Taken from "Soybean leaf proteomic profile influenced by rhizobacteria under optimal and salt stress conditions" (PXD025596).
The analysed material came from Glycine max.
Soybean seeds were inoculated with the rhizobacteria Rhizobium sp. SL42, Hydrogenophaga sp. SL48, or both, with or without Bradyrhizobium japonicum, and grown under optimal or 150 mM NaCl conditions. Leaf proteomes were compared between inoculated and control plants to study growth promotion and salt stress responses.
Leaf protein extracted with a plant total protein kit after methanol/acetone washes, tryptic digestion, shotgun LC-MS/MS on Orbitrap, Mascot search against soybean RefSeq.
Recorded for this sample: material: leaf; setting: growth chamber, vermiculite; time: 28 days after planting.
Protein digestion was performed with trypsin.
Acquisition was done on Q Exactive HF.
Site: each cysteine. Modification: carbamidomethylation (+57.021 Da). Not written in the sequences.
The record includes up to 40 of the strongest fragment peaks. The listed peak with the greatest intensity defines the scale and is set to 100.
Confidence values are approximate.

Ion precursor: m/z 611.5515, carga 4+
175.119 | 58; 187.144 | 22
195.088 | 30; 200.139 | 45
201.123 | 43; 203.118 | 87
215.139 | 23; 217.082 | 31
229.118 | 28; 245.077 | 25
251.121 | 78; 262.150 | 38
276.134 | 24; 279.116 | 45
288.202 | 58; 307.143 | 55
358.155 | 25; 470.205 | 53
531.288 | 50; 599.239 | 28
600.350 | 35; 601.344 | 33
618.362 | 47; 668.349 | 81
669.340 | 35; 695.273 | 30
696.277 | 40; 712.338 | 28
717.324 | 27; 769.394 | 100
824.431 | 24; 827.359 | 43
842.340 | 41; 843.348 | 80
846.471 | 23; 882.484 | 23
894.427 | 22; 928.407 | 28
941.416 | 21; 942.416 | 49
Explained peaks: 175.119 y1 +R, 288.202 y2 +L, 531.288 y4 +NE, 668.349 y5 +H, 769.394 y6 +T, 882.484 y7 +L, 618.362 b5, 846.471 b7 +ID, 600.350 b5-H2O
Candidate: KLFQTIDENQDDNLTHNELR (confidence 0.90)
Modified residues: none | Chemical formula: C103H163N31O38 | Precursor mass error: -0.3 ppm | Matched intensity: 29% | Backbone bonds with an ion: 8 of 19 | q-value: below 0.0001 | Source protein: EF-hand domain-containing protein (LOC100809896, I1M329) | Protein's organism: Glycine max
Apparently also in the isolation window: FMVFACSDSR, charge 2, m/z 610.26; its peaks: 262.150 y2, 279.116 b2, 695.273 y6, 842.340 y7, 843.348 b7, 941.416 y8